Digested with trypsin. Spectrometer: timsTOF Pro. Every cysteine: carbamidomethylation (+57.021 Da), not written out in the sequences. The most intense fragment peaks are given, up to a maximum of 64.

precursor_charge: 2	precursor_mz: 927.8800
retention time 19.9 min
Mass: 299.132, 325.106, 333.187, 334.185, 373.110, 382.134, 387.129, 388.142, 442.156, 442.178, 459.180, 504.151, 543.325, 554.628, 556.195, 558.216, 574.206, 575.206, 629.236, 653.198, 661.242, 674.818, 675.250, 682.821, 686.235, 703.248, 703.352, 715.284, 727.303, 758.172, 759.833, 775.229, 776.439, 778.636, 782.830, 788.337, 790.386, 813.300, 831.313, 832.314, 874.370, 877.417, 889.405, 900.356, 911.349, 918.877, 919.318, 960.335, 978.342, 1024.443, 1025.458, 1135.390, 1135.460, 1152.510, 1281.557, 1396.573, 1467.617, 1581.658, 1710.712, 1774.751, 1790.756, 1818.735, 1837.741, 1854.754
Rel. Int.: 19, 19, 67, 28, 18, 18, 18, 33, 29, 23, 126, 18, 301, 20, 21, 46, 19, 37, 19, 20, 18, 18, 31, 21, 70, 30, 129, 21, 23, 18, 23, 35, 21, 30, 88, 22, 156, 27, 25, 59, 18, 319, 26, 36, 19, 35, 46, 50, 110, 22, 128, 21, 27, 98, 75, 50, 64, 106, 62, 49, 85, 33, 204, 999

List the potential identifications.
GSENADEQM[Oxidation]SSCPLSAR
Estimated confidence: near certain

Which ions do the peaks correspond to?
- parent, 1854.754
- y8, 877.417
- y5, 543.325
- y7, 790.386
- y6, 703.352
- b5, 459.180
- b9, 978.342
- y14, 1581.658
- y10, 1152.510
- y14-NH3²⁺, 782.830
- y11, 1281.557
- b7-NH3, 686.235
- y3, 333.187
- y13, 1467.617
- y15, 1710.712
- y12, 1396.573
- b9-H2O, 960.335
- parent-H2O²⁺, 918.877
- b4, 388.142
- b7, 703.248
- b5-NH3, 442.156
- b8-H2O, 813.300
- b8, 831.313
- y9, 1024.443
- b6-H2O, 556.195
- b11-NH3, 1135.390
- b6, 574.206

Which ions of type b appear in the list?
b4, b5, b6, b7, b8 and b9.

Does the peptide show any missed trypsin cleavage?
The peptide contains none.

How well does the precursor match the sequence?
Using the theoretical m/z of 927.8833, one obtains an error of -3.5 ppm.